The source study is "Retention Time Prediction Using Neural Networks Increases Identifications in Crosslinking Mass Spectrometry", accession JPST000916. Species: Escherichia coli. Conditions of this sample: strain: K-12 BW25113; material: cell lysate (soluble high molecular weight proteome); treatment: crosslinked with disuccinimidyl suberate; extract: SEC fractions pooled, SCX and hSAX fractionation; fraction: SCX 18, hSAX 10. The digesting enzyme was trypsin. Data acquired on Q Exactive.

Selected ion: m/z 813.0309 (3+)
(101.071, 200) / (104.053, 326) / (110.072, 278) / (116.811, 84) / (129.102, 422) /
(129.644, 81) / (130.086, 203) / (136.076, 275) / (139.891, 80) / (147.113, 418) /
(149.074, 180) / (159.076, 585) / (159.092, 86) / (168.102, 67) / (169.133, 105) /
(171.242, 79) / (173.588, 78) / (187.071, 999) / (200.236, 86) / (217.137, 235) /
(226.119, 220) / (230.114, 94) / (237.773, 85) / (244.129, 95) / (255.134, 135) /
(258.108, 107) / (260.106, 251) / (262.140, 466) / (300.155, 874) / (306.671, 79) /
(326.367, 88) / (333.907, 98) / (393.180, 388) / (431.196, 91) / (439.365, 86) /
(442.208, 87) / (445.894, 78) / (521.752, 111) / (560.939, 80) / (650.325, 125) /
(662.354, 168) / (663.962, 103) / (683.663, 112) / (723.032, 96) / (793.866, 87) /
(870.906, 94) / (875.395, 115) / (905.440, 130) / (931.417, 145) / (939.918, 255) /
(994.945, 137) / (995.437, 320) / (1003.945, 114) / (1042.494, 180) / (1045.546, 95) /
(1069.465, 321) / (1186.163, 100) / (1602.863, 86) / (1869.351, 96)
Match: DALMQEYDDKWHQDGLVMDK (99%)
Modified residues: none | Chemical formula: C105H157N27O36S2 | Calculated monoisotopic mass: 2436.0726 Da | Share of listed intensity explained: 72% | Bond coverage: 12 of 19 | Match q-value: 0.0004 | Observed mass: 2436.071 Da
What each peak is:
ion	m/z
Imm-Q	101.071
Imm-M	104.053
Imm-H	110.072
y1-H2O	129.102
y1-NH3	130.086
Imm-Y	136.076
y1	147.113
a2	159.076
Imm-W	159.092
b2	187.071
int. QE-CO	230.114
y2-H2O	244.129
int. QE	258.108
int. MQ	260.106
y2	262.140
b3	300.155
y3	393.180
b4	431.196
y9^2	521.752
y6	662.354
y13^2	793.866
y14^2	875.395
y8	905.440
y15^2	939.918
y16-H2O^2	994.945
y16-NH3^2	995.437
y16^2	1003.945
y9	1042.494
y17^2	1069.465